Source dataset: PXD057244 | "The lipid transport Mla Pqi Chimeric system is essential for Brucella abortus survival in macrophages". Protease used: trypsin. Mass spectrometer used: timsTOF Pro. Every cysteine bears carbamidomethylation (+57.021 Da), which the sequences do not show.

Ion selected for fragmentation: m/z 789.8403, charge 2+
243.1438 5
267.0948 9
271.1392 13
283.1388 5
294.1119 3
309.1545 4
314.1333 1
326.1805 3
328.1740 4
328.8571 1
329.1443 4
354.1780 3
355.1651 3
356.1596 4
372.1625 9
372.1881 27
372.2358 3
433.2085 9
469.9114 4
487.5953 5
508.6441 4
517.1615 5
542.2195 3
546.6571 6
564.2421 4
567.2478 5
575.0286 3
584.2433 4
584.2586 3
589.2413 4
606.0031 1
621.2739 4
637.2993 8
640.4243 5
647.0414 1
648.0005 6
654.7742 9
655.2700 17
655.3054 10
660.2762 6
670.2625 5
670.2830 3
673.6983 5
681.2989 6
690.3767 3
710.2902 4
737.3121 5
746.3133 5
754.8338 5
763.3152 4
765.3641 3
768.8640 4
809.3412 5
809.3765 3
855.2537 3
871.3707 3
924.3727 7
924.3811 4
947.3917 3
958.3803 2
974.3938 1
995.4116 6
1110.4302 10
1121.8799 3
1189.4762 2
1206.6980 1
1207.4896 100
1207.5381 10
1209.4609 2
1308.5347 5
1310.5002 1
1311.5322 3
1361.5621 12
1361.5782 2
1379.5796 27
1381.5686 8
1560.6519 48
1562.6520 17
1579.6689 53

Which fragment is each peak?
m/z 243.1438: a3
m/z 271.1392: b3
m/z 314.1333: TPD internal
m/z 354.1780: b4-H2O
m/z 355.1651: b4-NH3
m/z 372.1881: b4
m/z 433.2085: y3
m/z 564.2421: y4
m/z 567.2478: b6-NH3
m/z 584.2586: b6
m/z 621.2739: y5
m/z 637.2993: b7-H2O
m/z 654.7742: y12++
m/z 655.3054: b7
m/z 681.2989: y13-H2O++
m/z 809.3412: y7
m/z 871.3707: b9
m/z 924.3727: y8
m/z 995.4116: y9
m/z 1110.4302: y10
m/z 1189.4762: y11-H2O
m/z 1207.4896: y11
m/z 1308.5347: y12
m/z 1361.5621: y13-H2O
m/z 1379.5796: y13

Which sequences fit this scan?
AQATPDADTSGMEER
Assignment confidence: high
Close rivals: nothing close

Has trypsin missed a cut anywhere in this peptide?
Missed sites: 0.

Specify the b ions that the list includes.
b3, b4, b6, b7 and b9.